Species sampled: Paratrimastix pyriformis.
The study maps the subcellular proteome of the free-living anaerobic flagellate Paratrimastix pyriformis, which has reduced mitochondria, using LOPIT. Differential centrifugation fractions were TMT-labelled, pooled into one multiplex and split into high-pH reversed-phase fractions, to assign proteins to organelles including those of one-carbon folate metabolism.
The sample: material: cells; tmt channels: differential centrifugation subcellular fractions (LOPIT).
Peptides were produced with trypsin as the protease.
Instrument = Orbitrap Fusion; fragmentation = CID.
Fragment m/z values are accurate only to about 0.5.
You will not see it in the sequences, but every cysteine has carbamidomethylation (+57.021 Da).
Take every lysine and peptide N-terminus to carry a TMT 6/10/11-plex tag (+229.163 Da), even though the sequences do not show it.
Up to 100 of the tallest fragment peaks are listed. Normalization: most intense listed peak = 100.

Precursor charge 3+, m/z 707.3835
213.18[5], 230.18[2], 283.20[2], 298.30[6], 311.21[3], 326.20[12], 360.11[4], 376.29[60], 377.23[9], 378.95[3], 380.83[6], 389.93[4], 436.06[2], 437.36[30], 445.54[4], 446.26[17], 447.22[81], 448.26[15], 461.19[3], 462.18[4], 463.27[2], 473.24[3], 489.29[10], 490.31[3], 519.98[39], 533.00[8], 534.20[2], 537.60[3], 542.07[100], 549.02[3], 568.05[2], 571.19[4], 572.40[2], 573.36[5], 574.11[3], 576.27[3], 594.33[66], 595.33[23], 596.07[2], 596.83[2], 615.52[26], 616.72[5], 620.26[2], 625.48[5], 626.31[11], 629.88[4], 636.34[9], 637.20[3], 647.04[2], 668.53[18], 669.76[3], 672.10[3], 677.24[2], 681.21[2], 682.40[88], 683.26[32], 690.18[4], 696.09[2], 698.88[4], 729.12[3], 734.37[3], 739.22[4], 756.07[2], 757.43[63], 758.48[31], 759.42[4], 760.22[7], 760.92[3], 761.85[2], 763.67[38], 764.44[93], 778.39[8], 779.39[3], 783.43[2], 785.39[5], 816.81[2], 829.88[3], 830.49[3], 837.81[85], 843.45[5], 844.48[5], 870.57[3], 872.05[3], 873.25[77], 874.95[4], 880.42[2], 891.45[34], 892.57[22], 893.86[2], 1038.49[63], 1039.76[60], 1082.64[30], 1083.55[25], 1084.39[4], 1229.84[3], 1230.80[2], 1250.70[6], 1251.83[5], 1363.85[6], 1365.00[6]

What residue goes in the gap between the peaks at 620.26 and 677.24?
The step is 56.98; glycine (G) has residue mass 57.02 and matches it.

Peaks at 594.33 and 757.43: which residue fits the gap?
The step is 163.10; tyrosine (Y) has residue mass 163.06 and matches it.

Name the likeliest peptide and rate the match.
GMMAGTLFPDIYFAK
Assignment confidence: 0.99

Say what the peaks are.
y1 (376.29), y1 isotope (377.23), b7-H2O 2+ (437.36), b7 2+ (446.26), y2 (447.22), y2 isotope (448.26), b8 2+ (519.98), y7 2+ (542.07), y3 (594.33), y3 isotope (595.33), y8 2+ (615.52), b4 (620.26), b10 2+ (626.31), b5 (677.24), b11 2+ (682.40), y4 (757.43), y4 isotope (758.48), b12 2+ (763.67), b6 (778.39), b6 isotope (779.39), b13 2+ (837.81), y5 (870.57), b14 2+ (873.25), b7 (891.45), b7 isotope (892.57), b8 (1038.49), y7 (1082.64), y7 isotope (1083.55), b10 (1250.70), b10 isotope (1251.83)

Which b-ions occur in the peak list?
b4, b5, b6, b7, b8, b10, b11, b12, b13 and b14.

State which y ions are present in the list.
y1, y2, y3, y4, y5, y7 and y8.